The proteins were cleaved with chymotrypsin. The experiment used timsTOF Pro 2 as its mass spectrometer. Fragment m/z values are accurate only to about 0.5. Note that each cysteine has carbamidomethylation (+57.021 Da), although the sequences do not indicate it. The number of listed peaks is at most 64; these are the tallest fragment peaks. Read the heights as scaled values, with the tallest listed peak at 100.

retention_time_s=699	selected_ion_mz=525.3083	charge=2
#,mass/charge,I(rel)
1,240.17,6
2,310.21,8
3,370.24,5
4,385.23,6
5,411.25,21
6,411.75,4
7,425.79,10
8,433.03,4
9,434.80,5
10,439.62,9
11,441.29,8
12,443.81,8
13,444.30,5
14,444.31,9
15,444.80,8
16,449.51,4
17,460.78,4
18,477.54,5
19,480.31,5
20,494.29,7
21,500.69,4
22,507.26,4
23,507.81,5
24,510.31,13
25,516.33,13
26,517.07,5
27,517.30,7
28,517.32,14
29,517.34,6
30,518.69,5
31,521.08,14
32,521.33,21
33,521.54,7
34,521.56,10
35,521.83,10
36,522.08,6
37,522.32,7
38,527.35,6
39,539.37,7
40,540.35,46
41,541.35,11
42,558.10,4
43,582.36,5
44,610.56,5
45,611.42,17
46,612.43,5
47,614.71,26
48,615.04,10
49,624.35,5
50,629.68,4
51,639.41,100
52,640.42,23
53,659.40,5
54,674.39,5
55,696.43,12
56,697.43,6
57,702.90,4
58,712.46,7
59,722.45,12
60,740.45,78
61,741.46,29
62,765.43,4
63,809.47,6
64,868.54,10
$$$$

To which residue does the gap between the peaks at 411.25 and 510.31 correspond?
Peak-to-peak difference 99.06; matches valine (V), residue mass 99.07.

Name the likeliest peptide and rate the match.
1) ANRVVVTKY, probability 99%

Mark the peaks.
| m/z | ion |
|---|---|
| 310.21 | y2 |
| 411.25 | y3 |
| 510.31 | y4 |
| 441.29 | b4 |
| 540.35 | b5 |
| 639.41 | b6 |
| 740.45 | b7 |
| 868.54 | b8 |
| 722.45 | b7-H2O |
| 611.42 | a6 |
| 712.46 | a7 |
| 516.33 | p-H2O^2 |
| 541.35 | b5 13C |
| 640.42 | b6 13C |
| 741.46 | b7 13C |